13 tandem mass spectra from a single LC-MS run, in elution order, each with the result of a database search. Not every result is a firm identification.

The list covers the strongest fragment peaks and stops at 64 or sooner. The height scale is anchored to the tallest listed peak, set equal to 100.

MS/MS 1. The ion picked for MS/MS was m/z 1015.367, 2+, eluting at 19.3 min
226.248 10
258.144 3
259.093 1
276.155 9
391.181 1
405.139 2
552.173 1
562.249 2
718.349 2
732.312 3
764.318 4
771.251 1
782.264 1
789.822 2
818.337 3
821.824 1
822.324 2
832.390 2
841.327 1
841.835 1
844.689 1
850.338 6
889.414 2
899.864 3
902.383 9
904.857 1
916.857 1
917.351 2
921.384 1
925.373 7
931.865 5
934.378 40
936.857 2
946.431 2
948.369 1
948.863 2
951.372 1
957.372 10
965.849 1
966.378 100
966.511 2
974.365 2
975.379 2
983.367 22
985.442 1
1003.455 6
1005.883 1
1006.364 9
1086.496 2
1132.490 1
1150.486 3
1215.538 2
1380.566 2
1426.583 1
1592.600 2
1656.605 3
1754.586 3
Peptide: S[+79.9663]YGDM[+15.9949]TEM[+15.9949]GGGGGGGGRDEK
ID confidence: 0.99
Modifications: phosphorylation on S1, oxidation on M5 and oxidation on M8
Measured neutral mass: 2028.719 Da
Residues the ladder does not order: T6-E7, G14-R17, E19-K20
Assigned peaks: y2-H2O (258.144), y2 (276.155), y3 (391.181), b4-H3PO4 (405.139), b5-H3PO4 (552.173), y7 (718.349), y16-CH4SO^2 (732.312), y16^2 (764.318), b7-H3PO4 (782.264), y17-CH4SO^2 (789.822), y18-CH4SO^2 (818.337), y17^2 (821.824), y17^2 iso1 (822.324), y9 (832.390), y18-H2O^2 (841.327), y18-NH3^2 (841.835), y18^2 (850.338), y10 (889.414), y19-CH4SO^2 (899.864), y19^2 (931.865), y11 (946.431), p-H3PO4^2 (966.378), p-CH4SO^2 (983.367), y12-H2O (985.442), y12 (1003.455), p-H2O^2 (1006.364), y13-CH4SO (1086.496), y13-H2O (1132.490), y13 (1150.486), y14-CH4SO (1215.538), y15 (1380.566), b18-H3PO4 (1656.605), b18 (1754.586)

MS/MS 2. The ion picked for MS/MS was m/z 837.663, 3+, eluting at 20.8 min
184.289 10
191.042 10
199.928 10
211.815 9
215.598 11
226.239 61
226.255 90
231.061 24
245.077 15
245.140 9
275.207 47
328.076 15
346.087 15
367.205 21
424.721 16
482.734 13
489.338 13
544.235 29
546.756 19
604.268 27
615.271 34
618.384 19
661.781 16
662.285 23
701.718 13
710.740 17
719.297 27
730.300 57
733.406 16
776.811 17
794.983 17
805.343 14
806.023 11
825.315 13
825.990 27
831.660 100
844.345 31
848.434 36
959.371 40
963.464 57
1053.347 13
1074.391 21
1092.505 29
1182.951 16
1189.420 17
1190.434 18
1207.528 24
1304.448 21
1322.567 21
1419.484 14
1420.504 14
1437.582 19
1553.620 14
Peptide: EREEADNDDDDDEDDDETIKK
ID confidence: 0.99
Modifications: none
Measured neutral mass: 2509.967 Da
Residues the ladder does not order: E1-E4, T18-I19
Assigned peaks: int(DD) (231.061), int(DE) (245.077), y2 (275.207), int(DDD) (346.087), y6^2 (367.205), y7^2 (424.721), y4 (489.338), b4 (544.235), y9^2 (546.756), y10^2 (604.268), b5 (615.271), y5 (618.384), y11^2 (661.781), y11^2 iso1 (662.285), b12-NH3^2 (701.718), y12^2 (719.297), b6 (730.300), y6 (733.406), y13^2 (776.811), y14-H2O^2 (825.315), p-H2O^3 (831.660), b7 (844.345), y7 (848.434), b8 (959.371), y8 (963.464), b18-H2O^2 (1053.347), b9 (1074.391), y9 (1092.505), b20^2 (1182.951), b10 (1189.420), y10 (1207.528), b11 (1304.448), y11 (1322.567), b12 (1419.484), y12 (1437.582)

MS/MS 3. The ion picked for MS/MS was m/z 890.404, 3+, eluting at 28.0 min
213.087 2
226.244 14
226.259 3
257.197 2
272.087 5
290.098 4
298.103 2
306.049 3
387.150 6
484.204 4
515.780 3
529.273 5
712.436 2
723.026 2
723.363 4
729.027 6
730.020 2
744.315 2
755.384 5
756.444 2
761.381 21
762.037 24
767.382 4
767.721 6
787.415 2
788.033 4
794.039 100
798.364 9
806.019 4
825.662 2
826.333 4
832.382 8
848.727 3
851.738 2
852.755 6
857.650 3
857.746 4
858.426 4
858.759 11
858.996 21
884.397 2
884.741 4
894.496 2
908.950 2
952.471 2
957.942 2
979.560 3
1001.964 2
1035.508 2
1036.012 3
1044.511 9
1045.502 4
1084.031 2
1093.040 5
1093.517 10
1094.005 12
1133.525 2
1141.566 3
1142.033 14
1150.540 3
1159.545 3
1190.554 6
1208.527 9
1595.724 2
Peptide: SSDPPPSSS[+79.9663]SSSSGNVVHHVKPAGER
ID confidence: 0.40
Other possibilities: SSDPPPSSSS[+79.9663]SSSGNVVHHVKPAGER (0.25); SSDPPPSSSSS[+79.9663]SSGNVVHHVKPAGER (0.20)
Localization is not certain.
Measured neutral mass: 2668.190 Da
Assigned peaks (best match): b3-H2O (272.087), b3 (290.098), b4 (387.150), b5 (484.204), y9^2 (515.780), y5 (529.273), y7 (756.444), y15^2 (787.415), y23^3 (794.039), y24^3 (832.382), p-H3PO4^3 (857.746), p-H2O^3 (884.397), y18-H3PO4^2 (908.950), y19-H3PO4^2 (952.471), y18^2 (957.942), y21-H3PO4^2 (1044.511), y22-H3PO4^2 (1093.040), y22-NH3^2 (1133.525), y23-H3PO4^2 (1141.566), y22^2 (1142.033), y23^2 (1190.554)

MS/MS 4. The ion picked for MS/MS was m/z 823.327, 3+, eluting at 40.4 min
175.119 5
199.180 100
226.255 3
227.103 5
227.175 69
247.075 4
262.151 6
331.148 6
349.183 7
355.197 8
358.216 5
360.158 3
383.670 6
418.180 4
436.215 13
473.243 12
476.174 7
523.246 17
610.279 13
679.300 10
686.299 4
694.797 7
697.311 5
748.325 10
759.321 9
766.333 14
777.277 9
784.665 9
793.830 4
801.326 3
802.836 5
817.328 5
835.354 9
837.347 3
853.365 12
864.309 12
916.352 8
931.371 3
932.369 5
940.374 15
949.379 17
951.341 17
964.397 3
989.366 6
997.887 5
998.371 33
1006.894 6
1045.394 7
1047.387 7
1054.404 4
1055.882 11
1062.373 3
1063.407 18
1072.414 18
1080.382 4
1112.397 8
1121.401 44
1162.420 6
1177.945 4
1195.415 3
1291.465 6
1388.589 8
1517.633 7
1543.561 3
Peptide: IIMDPEKSEDDDESSS[+79.9663]SSSSSR
ID confidence: 0.65
Other possibilities: IIMDPEKSEDDDESS[+79.9663]SSSSSSR (0.35)
Localization is not certain.
Measured neutral mass: 2466.959 Da
Assigned peaks (best match): y1 (175.119), a2 (199.180), int(PE) (227.103), b2 (227.175), int(MD) (247.075), y2 (262.151), y3 (349.183), int(PEK) (355.197), b3 (358.216), int(IMD) (360.158), y8-H3PO4^2 (383.670), y4 (436.215), b4 (473.243), y9^2 (476.174), y5 (523.246), y6 (610.279), y7-H3PO4 (679.300), int(PEKSED) (686.299), b12^2 (694.797), b13^2 (759.321), y8-H3PO4 (766.333), y7 (777.277), b14-H2O^2 (793.830), b14^2 (802.836), p-H2O^3 (817.328), b15-H2O^2 (837.347), y9-H3PO4 (853.365), y8 (864.309), y18-H3PO4^2 (949.379), y9 (951.341), y18-H2O^2 (989.366), y18^2 (998.371), y19-H3PO4^2 (1006.894), y19^2 (1055.882), y10-H2O (1062.373), y20-H3PO4^2 (1072.414), y10 (1080.382), y20-H2O^2 (1112.397), y20^2 (1121.401), y21^2 (1177.945), y11 (1195.415), b12 (1388.589), b13 (1517.633), y15-H3PO4 (1543.561)

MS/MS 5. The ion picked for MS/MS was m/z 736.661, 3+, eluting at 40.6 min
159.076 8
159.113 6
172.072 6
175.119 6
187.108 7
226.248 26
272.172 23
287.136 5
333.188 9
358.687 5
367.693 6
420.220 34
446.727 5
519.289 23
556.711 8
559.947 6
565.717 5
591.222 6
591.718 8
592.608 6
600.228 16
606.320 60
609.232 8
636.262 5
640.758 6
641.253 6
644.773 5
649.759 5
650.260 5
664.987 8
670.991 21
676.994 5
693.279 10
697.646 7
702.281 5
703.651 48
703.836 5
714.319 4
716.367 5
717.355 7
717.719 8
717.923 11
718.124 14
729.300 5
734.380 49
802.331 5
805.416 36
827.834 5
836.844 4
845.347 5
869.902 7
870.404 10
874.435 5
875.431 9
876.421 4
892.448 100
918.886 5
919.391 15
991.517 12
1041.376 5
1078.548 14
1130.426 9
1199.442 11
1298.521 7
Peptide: GNNGDVHS[+79.9663]PTASVSAQSVSSAR
ID confidence: 0.98
Modifications: phosphorylation on S8
Measured neutral mass: 2206.961 Da
Residues the ladder does not order: G1-N2, N3-A11, S20-A21
Assigned peaks: int(AS) (159.076), int(SV-CO) (159.113), b2 (172.072), y1 (175.119), int(SV) (187.108), int(SAQ) (287.136), y3 (333.188), y7-H2O^2 (358.687), y7^2 (367.693), y4 (420.220), y9^2 (446.727), y5 (519.289), b11-H2O^2 (556.711), b11^2 (565.717), b12-H2O^2 (600.228), y6 (606.320), b12^2 (609.232), b13-H2O^2 (649.759), b13-NH3^2 (650.260), b14-H2O^2 (693.279), b14^2 (702.281), y7-H2O (716.367), y7-NH3 (717.355), y7 (734.380), y8 (805.416), b17^2 (845.347), y9-H2O (874.435), y9 (892.448), y10 (991.517), b10-H2O (1041.376), y11 (1078.548), b11 (1130.426), b12-H2O (1199.442), b13-H2O (1298.521)

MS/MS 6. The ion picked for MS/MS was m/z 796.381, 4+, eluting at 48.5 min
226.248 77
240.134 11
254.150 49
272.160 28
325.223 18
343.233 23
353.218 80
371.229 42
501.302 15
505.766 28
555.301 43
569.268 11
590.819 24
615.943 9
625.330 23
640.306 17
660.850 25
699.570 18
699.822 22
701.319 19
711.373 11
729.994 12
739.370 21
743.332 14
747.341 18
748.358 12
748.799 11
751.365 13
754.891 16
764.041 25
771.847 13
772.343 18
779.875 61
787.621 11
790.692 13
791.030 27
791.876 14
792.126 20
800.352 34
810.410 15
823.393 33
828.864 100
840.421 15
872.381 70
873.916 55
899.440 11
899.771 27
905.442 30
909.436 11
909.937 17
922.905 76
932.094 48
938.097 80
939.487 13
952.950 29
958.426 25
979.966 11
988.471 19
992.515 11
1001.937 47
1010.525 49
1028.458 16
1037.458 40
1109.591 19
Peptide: LASVPSGGGGGVAVASATSGGGGGGGASAAES[+79.9663]KKEEK
ID confidence: 0.80
Other possibilities: LASVPSGGGGGVAVASATSGGGGGGGAS[+79.9663]AAESKKEEK (0.05)
Localization is not certain.
Protein's organism: Arabidopsis thaliana
Measured neutral mass: 3181.495 Da
Assigned peaks (best match): b3-H2O (254.150), b3 (272.160), a4 (343.233), b4-H2O (353.218), b4 (371.229), y15^2 (743.332), y17-H3PO4^2 (751.365), y16^2 (771.847), y16^2 iso1 (772.343), y18-H3PO4^2 (779.875), p-H2O^4 (791.876), p-NH3^4 (792.126), y17^2 (800.352), y19-H3PO4^2 (823.393), y18^2 (828.864), b11 (840.421), y19^2 (872.381), y20-H3PO4^2 (873.916), y21-H3PO4^2 (909.436), y21-H3PO4^2 iso1 (909.937), y20^2 (922.905), y33^3 (938.097), b12 (939.487), y22-H3PO4^2 (952.950), y21^2 (958.426), y23-H3PO4^2 (988.471), b13-H2O (992.515), y22^2 (1001.937), b13 (1010.525), y8 (1028.458), y23^2 (1037.458), b14 (1109.591)

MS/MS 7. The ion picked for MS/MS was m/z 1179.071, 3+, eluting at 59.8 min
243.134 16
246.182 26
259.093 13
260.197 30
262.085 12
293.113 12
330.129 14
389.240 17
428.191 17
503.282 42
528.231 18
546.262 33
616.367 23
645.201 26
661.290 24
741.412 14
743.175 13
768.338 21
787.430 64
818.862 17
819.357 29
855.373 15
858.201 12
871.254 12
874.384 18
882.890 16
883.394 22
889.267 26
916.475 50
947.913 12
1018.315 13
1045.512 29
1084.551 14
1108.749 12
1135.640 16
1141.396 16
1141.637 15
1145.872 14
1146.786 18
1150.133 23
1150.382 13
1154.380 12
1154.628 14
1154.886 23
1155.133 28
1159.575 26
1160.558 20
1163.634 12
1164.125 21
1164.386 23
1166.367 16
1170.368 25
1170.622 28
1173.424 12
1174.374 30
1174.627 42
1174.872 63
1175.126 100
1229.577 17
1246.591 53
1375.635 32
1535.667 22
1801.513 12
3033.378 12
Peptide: S[+79.9663]EDSDEDEES[+79.9663]DDEEQTC[+57.0215]ESNEEGNLNEIK
ID confidence: 0.50
Other possibilities: SEDS[+79.9663]DEDEES[+79.9663]DDEEQTC[+57.0215]ESNEEGNLNEIK (0.50)
Localization is not certain.
Measured neutral mass: 3534.191 Da
Assigned peaks (best match): y2 (260.197), y3 (389.240), y4 (503.282), y5 (616.367), b6-H3PO4 (645.201), b6 (743.175), y13^2 (768.338), y7 (787.430), y14^2 (818.862), y14^2 iso1 (819.357), b7 (858.201), y15-NH3^2 (874.384), y15^2 (882.890), y15^2 iso1 (883.394), b8-H3PO4 (889.267), y8 (916.475), b9-H3PO4 (1018.315), y9 (1045.512), y11 (1246.591), y12 (1375.635), y13 (1535.667), b15-H3PO4 (1801.513)

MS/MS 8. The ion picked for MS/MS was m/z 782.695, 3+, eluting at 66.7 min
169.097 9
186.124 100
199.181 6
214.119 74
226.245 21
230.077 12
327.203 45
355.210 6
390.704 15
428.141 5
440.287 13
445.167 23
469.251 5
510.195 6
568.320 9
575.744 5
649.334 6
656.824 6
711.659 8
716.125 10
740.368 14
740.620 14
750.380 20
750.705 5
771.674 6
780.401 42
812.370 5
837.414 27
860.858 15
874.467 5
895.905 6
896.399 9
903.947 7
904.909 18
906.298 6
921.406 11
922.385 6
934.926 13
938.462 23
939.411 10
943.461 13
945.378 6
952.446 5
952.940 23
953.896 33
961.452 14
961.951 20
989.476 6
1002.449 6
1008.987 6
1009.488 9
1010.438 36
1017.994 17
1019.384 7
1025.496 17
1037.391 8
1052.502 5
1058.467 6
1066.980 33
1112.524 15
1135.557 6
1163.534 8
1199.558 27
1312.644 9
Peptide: NVIIWGNHS[+79.9663]SSQYPDVNHAK
ID confidence: 0.35
Other possibilities: NVIIWGNHSS[+79.9663]SQYPDVNHAK (0.30); NVIIWGNHSSS[+79.9663]QYPDVNHAK (0.25)
Localization is not certain.
Measured neutral mass: 2345.063 Da
Assigned peaks (best match): a2 (186.124), b2 (214.119), b3 (327.203), y3 (355.210), y7^2 (390.704), b4 (440.287), y4 (469.251), y5 (568.320), y18^3 (711.659), y7 (780.401), y15^2 (860.858), y16-H3PO4^2 (904.909), b16^2 (939.411), y8 (943.461), y16-NH3^2 (945.378), y16^2 (953.896), y17-H3PO4^2 (961.452), y17-H3PO4^2 iso1 (961.951), y17^2 (1010.438), y18-H3PO4^2 (1017.994), y18-NH3^2 (1058.467), y18^2 (1066.980)

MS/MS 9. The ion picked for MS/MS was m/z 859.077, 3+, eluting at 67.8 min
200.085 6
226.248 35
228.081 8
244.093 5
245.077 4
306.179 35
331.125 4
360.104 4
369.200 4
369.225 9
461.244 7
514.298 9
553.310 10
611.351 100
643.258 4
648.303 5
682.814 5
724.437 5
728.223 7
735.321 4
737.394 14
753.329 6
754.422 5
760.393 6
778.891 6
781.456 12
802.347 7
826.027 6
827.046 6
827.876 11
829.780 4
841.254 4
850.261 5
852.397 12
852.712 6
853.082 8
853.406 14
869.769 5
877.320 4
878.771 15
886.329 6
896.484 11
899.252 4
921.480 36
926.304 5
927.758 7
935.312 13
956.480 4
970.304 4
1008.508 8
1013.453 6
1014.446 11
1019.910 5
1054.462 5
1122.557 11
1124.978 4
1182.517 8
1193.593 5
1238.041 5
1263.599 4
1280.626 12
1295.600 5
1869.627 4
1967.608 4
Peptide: RSAS[+79.9663]ASIVSDQLSANSPSPSPSPPR
ID confidence: 0.45
Other possibilities: RS[+79.9663]ASASIVSDQLSANSPSPSPSPPR (0.30); RSASAS[+79.9663]IVSDQLSANSPSPSPSPPR (0.20)
Localization is not certain.
Measured neutral mass: 2574.209 Da
Assigned peaks (best match): int(SDQ) (331.125), y7^2 (369.200), y3 (369.225), y9^2 (461.244), y5 (553.310), b12^2 (648.303), b13-H2O^2 (682.814), b7-H2O (735.321), y7 (737.394), b7 (753.329), b8-H3PO4 (754.422), b16-H3PO4^2 (778.891), b16^2 (827.876), b8 (852.397), p-H2O^3 (853.082), p-NH3^3 (853.406), y9 (921.480), b10-H3PO4 (956.480), y10 (1008.508), b10 (1054.462), y11 (1122.557), b11 (1182.517), y12 (1193.593), y13-NH3 (1263.599), y13 (1280.626), b12 (1295.600)

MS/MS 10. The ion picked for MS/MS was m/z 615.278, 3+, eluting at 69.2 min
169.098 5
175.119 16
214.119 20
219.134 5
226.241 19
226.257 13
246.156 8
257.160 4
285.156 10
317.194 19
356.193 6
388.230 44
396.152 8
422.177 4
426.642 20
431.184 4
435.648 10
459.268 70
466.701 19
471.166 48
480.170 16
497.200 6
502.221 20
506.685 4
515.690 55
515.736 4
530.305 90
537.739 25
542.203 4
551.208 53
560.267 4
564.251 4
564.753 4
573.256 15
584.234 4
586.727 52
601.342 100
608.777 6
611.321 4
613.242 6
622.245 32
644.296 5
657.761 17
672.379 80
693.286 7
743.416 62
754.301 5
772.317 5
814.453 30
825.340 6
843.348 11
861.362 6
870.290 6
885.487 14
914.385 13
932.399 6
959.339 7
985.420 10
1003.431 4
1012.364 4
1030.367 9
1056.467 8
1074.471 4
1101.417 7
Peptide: T[+79.9663]SDGATSTSAAAAAAAAAAAR
ID confidence: 0.45
Other possibilities: TS[+79.9663]DGATSTSAAAAAAAAAAAR (0.20); TSDGATS[+79.9663]TSAAAAAAAAAAAR (0.20); TSDGAT[+79.9663]STSAAAAAAAAAAAR (0.15)
Localization is not certain.
Protein's organism: Arabidopsis thaliana
Measured neutral mass: 1842.812 Da
Assigned peaks (best match): y1 (175.119), int(AAA) (214.119), y2 (246.156), int(AAAA) (285.156), y3 (317.194), y4 (388.230), y5 (459.268), y6 (530.305), y7 (601.342), y8 (672.379), y9 (743.416), y10 (814.453), b10-H3PO4 (861.362), b9-H2O (870.290), y11 (885.487), b11-H3PO4 (932.399), b10 (959.339), b12-H3PO4 (1003.431), b11-H2O (1012.364), b11 (1030.367), b13-H3PO4 (1074.471), b12 (1101.417)

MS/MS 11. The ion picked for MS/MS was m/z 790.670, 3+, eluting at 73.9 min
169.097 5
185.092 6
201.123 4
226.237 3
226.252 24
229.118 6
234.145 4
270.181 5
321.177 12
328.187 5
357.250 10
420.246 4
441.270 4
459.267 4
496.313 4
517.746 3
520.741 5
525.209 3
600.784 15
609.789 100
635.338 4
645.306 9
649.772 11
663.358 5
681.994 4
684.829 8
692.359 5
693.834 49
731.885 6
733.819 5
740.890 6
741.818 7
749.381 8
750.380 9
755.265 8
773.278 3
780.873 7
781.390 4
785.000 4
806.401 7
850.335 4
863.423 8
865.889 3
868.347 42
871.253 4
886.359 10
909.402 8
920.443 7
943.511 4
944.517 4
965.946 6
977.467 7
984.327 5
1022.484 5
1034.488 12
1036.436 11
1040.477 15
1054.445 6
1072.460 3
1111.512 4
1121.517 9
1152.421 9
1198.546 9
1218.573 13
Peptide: T[+79.9663]TDGWDDLPAPSGGGGGGGGSAVSSK
ID confidence: 0.50
Other possibilities: TT[+79.9663]DGWDDLPAPSGGGGGGGGSAVSSK (0.45)
Localization is not certain.
Measured neutral mass: 2368.988 Da
Assigned peaks (best match): int(PA) (169.097), b2-H3PO4 (185.092), int(DL-CO) (201.123), int(DL) (229.118), y2 (234.145), y3 (321.177), y4 (420.246), y14^2 (517.746), y16-H2O^2 (600.784), y16^2 (609.789), y7 (635.338), y17^2 (645.306), y18-H2O^2 (684.829), y8 (692.359), y18^2 (693.834), y9 (749.381), y19^2 (750.380), b7-H3PO4 (773.278), p-NH3^3 (785.000), y10 (806.401), y11 (863.423), b7 (871.253), b8-H3PO4 (886.359), y12 (920.443), y13 (977.467), b8 (984.327), y14 (1034.488), b10-H3PO4 (1054.445), y15 (1121.517), b10 (1152.421), y16 (1218.573)

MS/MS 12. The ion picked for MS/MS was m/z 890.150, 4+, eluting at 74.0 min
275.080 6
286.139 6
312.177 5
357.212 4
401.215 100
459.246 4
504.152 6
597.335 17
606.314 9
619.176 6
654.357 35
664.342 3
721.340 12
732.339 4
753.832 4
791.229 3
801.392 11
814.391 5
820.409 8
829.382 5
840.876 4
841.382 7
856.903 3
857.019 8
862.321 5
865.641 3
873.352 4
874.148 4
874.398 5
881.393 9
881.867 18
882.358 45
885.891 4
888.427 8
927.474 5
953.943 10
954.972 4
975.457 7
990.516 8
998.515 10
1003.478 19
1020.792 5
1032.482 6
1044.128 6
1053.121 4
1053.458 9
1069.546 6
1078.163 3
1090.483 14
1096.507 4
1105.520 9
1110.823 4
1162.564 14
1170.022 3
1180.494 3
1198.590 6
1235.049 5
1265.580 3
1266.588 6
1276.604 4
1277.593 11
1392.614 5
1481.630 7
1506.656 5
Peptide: VEGVADKDIAAEGGS[+79.9663]AEKVVGM[+15.9949]EEDSSM[+15.9949]GPVPER
ID confidence: 0.99
Modifications: phosphorylation on S15, oxidation on M22 and oxidation on M28
Measured neutral mass: 3556.571 Da
Residues the ladder does not order: V1-G3, V4-D8, G13-V19, G21-E23, P30-V31, P32-R34
Assigned peaks: b3 (286.139), int(KDI) (357.212), y3 (401.215), y5 (597.335), y6 (654.357), y7 (801.392), b8 (814.391), p-CH4SO^4 (874.148), p-CH4SO^4 iso1 (874.398), p-NH3^4 (885.891), y8 (888.427), b9 (927.474), b19^2 (953.943), y9 (975.457), b10 (998.515), b20^2 (1003.478), b31^3 (1053.121), b31^3 iso1 (1053.458), b11 (1069.546), y10 (1090.483), b22-H2O^2 (1096.507), b23^2 (1170.022), y22^2 (1180.494), b12 (1198.590)

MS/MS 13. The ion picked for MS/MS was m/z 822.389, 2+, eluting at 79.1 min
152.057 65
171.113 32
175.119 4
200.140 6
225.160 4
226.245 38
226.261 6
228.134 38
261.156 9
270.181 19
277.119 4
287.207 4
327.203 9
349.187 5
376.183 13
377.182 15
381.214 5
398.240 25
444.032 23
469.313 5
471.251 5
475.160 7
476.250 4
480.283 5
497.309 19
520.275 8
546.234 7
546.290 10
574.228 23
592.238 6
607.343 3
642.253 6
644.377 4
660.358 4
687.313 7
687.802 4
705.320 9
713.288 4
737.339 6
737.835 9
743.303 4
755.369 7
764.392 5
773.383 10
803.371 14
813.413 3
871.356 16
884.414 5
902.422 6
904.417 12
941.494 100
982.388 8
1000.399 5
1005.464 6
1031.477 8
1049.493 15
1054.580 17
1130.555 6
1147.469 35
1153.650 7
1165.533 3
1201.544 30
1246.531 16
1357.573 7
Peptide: AVVQVFEGTS[+79.9663]GIDNK
ID confidence: 0.95
Other possibilities: AVVQVFEGT[+79.9663]SGIDNK (0.05)
Localization is not certain.
Modifications: phosphorylation on S10
Measured neutral mass: 1642.763 Da
Residues the ladder does not order: A1-V2, G8-T9, G11-I12, N14-K15
Assigned peaks (best match): b2 (171.113), y2 (261.156), b3 (270.181), int(VVQ) (327.203), y3 (376.183), b4-NH3 (381.214), b4 (398.240), a5 (469.313), y4-H2O (471.251), b5-NH3 (480.283), b5 (497.309), y5 (546.290), b6 (644.377), y12^2 (687.802), y6 (713.288), y13^2 (737.339), y13^2 iso1 (737.835), y8-H3PO4 (773.383), b8-NH3 (813.413), y8 (871.356), y9-H3PO4 (902.422), y9-H2O (982.388), y9 (1000.399), y10-H3PO4 (1049.493), y10 (1147.469), y11 (1246.531), y12-NH3 (1357.573)

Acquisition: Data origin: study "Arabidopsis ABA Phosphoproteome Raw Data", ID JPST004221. The sample analysed here came from Arabidopsis thaliana. Phosphopeptides enriched by HAMMOC (hydroxy acid-modified metal oxide chromatography); label-free quantification by data-dependent acquisition on a Q Exactive. Sample details: strain: Col-0; genotype: wild type; material: root; treatment: abscisic acid (ABA); dose: 50 µM; time: 0 min; extract: phosphopeptide enrichment (HAMMOC). Digestion of the proteins employed trypsin. Run on Q Exactive, fragmented with HCD.